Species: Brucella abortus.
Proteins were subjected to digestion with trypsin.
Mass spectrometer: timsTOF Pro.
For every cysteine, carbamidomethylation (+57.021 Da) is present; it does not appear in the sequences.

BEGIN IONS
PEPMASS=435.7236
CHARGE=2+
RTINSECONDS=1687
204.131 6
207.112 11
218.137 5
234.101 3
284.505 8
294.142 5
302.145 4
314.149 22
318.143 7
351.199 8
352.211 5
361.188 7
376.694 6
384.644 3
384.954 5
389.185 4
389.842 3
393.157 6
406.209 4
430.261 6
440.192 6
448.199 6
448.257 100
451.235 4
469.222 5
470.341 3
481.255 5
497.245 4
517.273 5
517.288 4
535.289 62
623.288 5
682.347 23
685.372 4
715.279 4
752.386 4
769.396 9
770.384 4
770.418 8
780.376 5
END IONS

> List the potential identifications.
TSFSPFGK, 99%

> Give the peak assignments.
204.131 y2; 318.143 b3-H2O; 351.199 y3; 448.257 y4; 517.273 y5-H2O; 535.289 y5; 682.347 y6; 769.396 y7

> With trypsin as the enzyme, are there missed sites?
None present.

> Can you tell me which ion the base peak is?
What appears at m/z 448.257 is y4, namely the last 4 residues (PFGK), charge 1+.

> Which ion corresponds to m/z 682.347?
Assignment for m/z 682.347: y6, i.e. the last 6 residues (FSPFGK), charge 1+.

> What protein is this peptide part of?
Hydrolase, haloacid dehalogenase-like family (BruAb1_0873, Q57DP5), residues 2 to 9.